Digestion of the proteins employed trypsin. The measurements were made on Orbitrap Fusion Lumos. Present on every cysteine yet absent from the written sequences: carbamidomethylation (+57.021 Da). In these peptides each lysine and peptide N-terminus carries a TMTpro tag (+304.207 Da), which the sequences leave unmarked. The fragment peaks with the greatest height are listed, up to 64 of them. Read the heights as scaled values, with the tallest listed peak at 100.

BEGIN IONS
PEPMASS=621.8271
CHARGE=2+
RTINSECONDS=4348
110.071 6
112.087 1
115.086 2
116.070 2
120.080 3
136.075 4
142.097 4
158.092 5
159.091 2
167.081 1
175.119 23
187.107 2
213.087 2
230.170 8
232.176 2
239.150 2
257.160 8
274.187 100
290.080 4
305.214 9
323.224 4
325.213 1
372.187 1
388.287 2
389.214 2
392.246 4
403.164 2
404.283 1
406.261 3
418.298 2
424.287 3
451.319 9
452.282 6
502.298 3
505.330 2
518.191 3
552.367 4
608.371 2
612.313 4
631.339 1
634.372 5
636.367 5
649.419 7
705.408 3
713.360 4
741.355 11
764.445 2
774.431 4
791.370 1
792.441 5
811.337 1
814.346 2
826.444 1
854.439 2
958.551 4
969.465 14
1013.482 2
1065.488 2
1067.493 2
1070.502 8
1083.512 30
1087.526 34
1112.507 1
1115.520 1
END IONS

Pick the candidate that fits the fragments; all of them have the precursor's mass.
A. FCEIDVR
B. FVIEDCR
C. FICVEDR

Option A.

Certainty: confident, 99%
What each peak is: {"y1+": 175.12, "y2+": 274.19, "y3+": 389.21, "y4+": 502.30, "y5+": 631.34, "y6+": 791.37, "b1+": 452.28, "b2+": 612.31, "b3+": 741.36, "b4+": 854.44, "b5+": 969.47, "y1-NH3+": 158.09, "y2-NH3+": 257.16, "y3-NH3+": 372.19, "a1+": 424.29, "a3+": 713.36, "a4+": 826.44, "int(CE)": 290.08, "int(CEI)": 403.16, "int(CEID)": 518.19, "immonium R-NH3": 112.09, "immonium F": 120.08, "tag ion": 305.21}